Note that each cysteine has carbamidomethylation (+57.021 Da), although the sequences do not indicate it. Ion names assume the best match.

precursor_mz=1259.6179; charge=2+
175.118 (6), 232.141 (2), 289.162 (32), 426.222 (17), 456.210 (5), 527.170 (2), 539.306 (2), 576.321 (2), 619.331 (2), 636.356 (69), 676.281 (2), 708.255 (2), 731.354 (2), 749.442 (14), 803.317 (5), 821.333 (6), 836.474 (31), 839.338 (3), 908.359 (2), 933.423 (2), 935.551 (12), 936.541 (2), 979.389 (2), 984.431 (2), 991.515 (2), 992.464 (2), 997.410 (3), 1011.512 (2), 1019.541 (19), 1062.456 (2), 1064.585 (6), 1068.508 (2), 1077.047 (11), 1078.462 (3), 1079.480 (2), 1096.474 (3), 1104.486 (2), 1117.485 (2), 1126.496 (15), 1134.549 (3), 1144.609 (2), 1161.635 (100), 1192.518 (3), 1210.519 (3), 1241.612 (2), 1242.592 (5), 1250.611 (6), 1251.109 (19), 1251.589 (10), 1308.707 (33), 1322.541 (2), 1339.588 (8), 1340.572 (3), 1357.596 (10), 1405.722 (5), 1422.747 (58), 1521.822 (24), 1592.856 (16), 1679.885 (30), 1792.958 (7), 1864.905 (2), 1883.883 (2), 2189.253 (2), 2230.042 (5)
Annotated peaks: 175.118 is y1+ +R; 232.141 is y2+ +G; 289.162 is y3+ +G; 426.222 is y4+ +H; 539.306 is y5+ +L; 636.356 is y6+ +P; 749.442 is y7+ +L; 836.474 is y8+ +S; 935.551 is y9+ +V; 1064.585 is y10+ +E; 1161.635 is y11+ +P; 1308.707 is y12+ +F; 1422.747 is y13+ +N; 1521.822 is y14+ +V; 1592.856 is y15+ +A; 1679.885 is y16+ +S; 1792.958 is y17+ +L; 1019.541 is y20++ +GST; 1077.047 is y21++ +N(+0.98); 1134.549 is y22++ +D; 839.338 is b8+; 997.410 is b10+ +SA; 1096.474 is b11+ +V; 1210.519 is b12+ +N; 1357.596 is b13+ +F; 2230.042 is b21+; 619.331 is y6-NH3+; 1144.609 is y11-NH3+; 1405.722 is y13-NH3+; 708.255 is b7-H2O+; 821.333 is b8-H2O+; 908.359 is b9-H2O+; 979.389 is b10-H2O+; 1078.462 is b11-H2O+; 1192.518 is b12-H2O+; 1339.588 is b13-H2O+; 1340.572 is b13-NH3+; 1250.611 is precursor-H2O++; 1251.109 is precursor-NH3++
Best hit: YSDN(+0.98)GSTLSAVNFPEVSLPLHGGR
Est. probability: 0.95
Alternative assignments: none found
Chemical formula: C110H168N30O38
Monoisotopic mass: 2517.2136 Da
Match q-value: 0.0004
Organism: Escherichia coli

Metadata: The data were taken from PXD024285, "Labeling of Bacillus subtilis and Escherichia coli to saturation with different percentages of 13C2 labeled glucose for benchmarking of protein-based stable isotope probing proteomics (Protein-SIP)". Organisms in this study: Escherichia coli and Bacillus subtilis subsp. subtilis 6051-HGW. Sample details: strain: K12; material: cells; medium: M9 minimal medium with glucose; treatment: glucose-2-13C labeling; dose: 0% 13C2 glucose (natural abundance). Enzymatic digestion was performed using trypsin. Spectra were acquired by HCD fragmentation; the instrument was Q Exactive Plus.